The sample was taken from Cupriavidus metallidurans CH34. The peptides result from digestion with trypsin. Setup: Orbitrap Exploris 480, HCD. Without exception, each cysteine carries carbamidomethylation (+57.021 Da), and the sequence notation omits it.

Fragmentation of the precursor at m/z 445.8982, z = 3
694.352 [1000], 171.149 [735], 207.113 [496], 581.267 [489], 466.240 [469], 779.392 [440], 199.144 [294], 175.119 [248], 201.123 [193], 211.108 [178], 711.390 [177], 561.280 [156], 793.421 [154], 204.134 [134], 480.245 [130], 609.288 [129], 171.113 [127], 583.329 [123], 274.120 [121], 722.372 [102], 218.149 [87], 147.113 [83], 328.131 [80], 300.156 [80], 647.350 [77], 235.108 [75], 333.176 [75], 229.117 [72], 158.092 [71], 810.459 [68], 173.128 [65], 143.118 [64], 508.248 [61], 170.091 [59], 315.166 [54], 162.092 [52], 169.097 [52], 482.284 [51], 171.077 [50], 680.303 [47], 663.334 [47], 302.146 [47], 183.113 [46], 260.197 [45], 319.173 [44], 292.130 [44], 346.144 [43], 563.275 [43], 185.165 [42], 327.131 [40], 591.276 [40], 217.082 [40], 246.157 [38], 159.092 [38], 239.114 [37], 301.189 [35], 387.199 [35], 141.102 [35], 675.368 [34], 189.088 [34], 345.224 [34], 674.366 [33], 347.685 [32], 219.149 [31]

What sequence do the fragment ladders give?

The precursor sits at m/z 445.8982 with charge 3+, so the neutral mass is 1334.673 Da.

From the C-terminus, the y series, with water plus one proton (19.018) as its origin:
y1 175.119: +156.101 = R
y2 246.157: +71.038 = A
y3 345.224: +99.067 = V
y4 482.284: +137.060 = H
y5 583.329: +101.045 = T
y6 711.390: +128.061 = Q
y7 810.459: +99.069 = V
Final y -> MH+: 525.22 = a gap, not read here

b ions, from the N-terminus, starting at a proton (1.007):
b2 235.108: +234.101 = possibly A + Y, or F + S, or H + P
b3 292.130: +57.022 = G

Given the precursor mass, the b ion at 292.130 and the y ion at 810.459 break bonds that are 234.10 apart: possibly A + Y, or F + S, or H + P

The steps fix <gap 234.101>G<gap 234.10>VQTHVAR, where a mass stands for residues that they leave open.

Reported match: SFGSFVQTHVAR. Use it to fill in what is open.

SF accounts for the 234.101 gap (calc. 234.100).
SF accounts for the 234.10 gap (calc. 234.100).
Whole peptide: calculated 1334.673 Da, measured 1334.673.

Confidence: 99%
Peak assignments: y1-NH3 (158.092) | y1 (175.119) | a2 (207.113) | b2 (235.108) | y2 (246.157) | b3-H2O (274.120) | b3 (292.130) | y3 (345.224) | y6-NH3^2+ (347.685) | internal VQTH (466.240) | y4 (482.284) | y5 (583.329) | y6 (711.390) | y7 (810.459)